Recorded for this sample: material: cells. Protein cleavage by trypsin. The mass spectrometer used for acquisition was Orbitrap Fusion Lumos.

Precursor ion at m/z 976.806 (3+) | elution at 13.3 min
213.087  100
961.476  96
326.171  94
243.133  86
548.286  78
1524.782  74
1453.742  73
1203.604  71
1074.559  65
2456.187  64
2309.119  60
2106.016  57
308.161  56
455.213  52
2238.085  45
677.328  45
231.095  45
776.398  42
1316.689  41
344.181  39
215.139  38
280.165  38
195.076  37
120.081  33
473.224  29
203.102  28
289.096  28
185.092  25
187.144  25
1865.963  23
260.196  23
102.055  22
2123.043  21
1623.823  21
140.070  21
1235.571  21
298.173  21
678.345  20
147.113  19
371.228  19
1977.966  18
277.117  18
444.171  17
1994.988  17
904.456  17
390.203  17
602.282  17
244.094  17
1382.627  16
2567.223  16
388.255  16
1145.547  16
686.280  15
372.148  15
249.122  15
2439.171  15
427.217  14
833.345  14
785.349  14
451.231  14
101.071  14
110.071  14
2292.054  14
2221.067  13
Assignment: ETLEFADQENQVAHLELGQVEC[Carbamidomethyl]QLK
How sure: high, 99%
Modified residues: carbamidomethylation on C22
Molecular formula: C125H198N34O45S
Share of listed intensity explained: 83%
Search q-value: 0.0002
Precursor neutral mass: 2927.396 Da
Peaks accounted for: 213.087 is b2-H2O, 961.476 is y8, 326.171 is b3-H2O, 243.133 is int LE, 548.286 is y4, 1524.782 is y13, 1453.742 is y12, 1203.604 is y10, 1074.559 is y9, 2456.187 is y21, 2309.119 is y20, 2106.016 is y18-NH3, 455.213 is b4-H2O, 2238.085 is y19, 677.328 is y5, 231.095 is b2, 776.398 is y6, 1316.689 is y11, 344.181 is b3, 215.139 is int TL, 120.081 is imm F, 473.224 is b4, 203.102 is a2, 289.096 is int C[Carbamidomethyl]Q, 187.144 is int TL-CO, 1865.963 is y16, 260.196 is y2, 102.055 is a1, 2123.043 is y18, 147.113 is y1, 371.228 is y3-NH3, 1977.966 is y17-NH3, 277.117 is int EF, 444.171 is int ADQE, 1994.988 is y17, 904.456 is y7, 390.203 is int LEF, 602.282 is b5-H2O, 244.094 is int DQ, 2567.223 is y22-H2O, 388.255 is y3, 372.148 is int QEN, 249.122 is int EF-CO, 2439.171 is y21-NH3, 451.231 is int AHLE, 101.071 is imm Q, 110.071 is imm H, 2221.067 is y19-NH3